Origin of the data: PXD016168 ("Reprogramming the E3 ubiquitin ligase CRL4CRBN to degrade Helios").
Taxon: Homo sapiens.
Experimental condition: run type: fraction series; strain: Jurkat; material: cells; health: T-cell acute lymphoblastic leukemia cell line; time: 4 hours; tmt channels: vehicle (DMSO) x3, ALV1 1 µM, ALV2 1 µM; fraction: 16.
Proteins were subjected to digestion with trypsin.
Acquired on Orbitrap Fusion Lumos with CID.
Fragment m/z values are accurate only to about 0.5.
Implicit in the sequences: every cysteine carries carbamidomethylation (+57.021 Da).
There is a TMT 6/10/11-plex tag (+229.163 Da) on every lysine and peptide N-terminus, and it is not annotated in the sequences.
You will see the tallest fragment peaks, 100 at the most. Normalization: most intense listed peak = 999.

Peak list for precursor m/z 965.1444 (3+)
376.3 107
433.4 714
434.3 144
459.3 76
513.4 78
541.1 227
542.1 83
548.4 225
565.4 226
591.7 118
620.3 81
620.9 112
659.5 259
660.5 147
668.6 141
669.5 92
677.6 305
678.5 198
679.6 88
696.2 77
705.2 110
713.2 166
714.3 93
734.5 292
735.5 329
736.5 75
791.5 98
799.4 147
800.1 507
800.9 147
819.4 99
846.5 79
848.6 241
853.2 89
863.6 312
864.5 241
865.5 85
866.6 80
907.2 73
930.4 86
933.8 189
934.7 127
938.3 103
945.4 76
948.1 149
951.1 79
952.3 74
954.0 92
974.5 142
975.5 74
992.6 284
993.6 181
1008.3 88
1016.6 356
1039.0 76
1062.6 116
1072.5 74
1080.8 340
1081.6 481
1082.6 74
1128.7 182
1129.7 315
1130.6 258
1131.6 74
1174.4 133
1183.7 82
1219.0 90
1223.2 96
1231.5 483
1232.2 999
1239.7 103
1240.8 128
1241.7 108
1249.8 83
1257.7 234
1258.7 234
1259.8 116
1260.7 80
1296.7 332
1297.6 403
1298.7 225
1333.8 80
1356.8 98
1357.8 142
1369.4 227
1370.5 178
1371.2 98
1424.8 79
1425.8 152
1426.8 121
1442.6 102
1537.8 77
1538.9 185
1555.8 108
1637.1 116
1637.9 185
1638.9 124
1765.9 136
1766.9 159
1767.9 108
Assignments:
ion	m/z
y1	376.3
y2	433.4
y3	548.4
y4	734.5
y5	863.6
y6	992.6
y7	1129.7
y7^2+	565.4
y8	1257.7
y9	1356.8
y10^2+	735.5
y12^2+	799.4
b2	459.3
b4	659.5
b5	819.4
b9	1296.7
b10^2+	677.6
b11	1424.8
b11^2+	713.2
b12	1537.8
b17^2+	1080.8
b19^2+	1231.5
y5-NH3	846.5
y8-H2O	1239.7
b7-H2O	1062.6
b10-H2O^2+	668.6
a5	791.5
y2 M+1	434.3
b4 M+1	660.5
y6 M+1	993.6
y7 M+1	1130.6
Match: TQTVCNFTDGALVQHQ(+0.98)EWDGK
Estimated confidence: 90%
Elemental formula: C120[13C]8H195N31[15N]2O41S
Matched intensity: 39%
Cleavages seen: 15 of 20
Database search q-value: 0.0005
Precursor neutral mass: 2892.411 Da
Order not shown by the fragments: T1-Q2, T3-V4, N6-D9